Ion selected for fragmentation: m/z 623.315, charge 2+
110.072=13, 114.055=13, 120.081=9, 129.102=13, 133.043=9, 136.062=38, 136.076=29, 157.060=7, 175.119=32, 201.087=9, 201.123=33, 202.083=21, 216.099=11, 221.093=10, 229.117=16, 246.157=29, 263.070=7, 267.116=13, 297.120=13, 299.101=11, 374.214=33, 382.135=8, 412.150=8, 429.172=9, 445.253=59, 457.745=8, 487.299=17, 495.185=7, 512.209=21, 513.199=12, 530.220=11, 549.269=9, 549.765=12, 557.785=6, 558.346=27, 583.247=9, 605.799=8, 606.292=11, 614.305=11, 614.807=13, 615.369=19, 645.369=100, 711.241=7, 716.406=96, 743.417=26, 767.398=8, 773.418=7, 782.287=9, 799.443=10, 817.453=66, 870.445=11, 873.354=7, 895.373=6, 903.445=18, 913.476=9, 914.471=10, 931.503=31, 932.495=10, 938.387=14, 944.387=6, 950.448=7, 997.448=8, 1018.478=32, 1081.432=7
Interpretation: [+42.0106]-ASNNTASIAQAR
Confidence: 99%
Mods: acetylation on the N-terminus; Elemental formula: C49H84N18O20; Monoisotopic mass: 1244.6109 Da; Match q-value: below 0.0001; Source protein: Guanine nucleotide-binding protein G(I)/G(S)/G(O) subunit gamma-2 (Gng2, P63213); Location: 2-13; Organism: Mus musculus; Precursor neutral mass: 1244.615 Da; Order not shown by the fragments: S7-I8
Fragment ions: 175.119 (y1+), 246.157 (y2+), 374.214 (y3+), 445.253 (y4+), 645.369 (y6+), 716.406 (y7+), 817.453 (y8+), 931.503 (y9+), 114.055 (b1+), 201.087 (b2+), 429.172 (b4+), 530.220 (b5+), 799.443 (y8-H2O+), 913.476 (y9-H2O+), 914.471 (y9-NH3+), 557.785 (y11-H2O++), 297.120 (b3-H2O+), 412.150 (b4-NH3+), 512.209 (b5-H2O+), 513.199 (b5-NH3+), 583.247 (b6-H2O+), 614.305 (precursor-H2O++), 614.807 (precursor-NH3++), 201.123 (internal SI), 202.083 (internal SN), 216.099 (internal NT)
Probably co-isolated: DLDC[+57.0215]QQLQAR/2 at m/z 623.79, with 229.117 (b2+), 487.299 (y4+), 743.417 (y6+), 903.445 (y7+), 1018.478 (y8+)

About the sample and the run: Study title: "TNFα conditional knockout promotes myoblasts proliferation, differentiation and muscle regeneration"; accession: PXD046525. The sample derives from Mus musculus. Sample details: material: primary myoblasts; genotype: floxed control (Tnf flox); time: 2 days differentiation; extract: cytoplasmic protein fraction. The digesting enzyme was trypsin. Spectra were acquired by HCD fragmentation; the instrument was Orbitrap Exploris 480.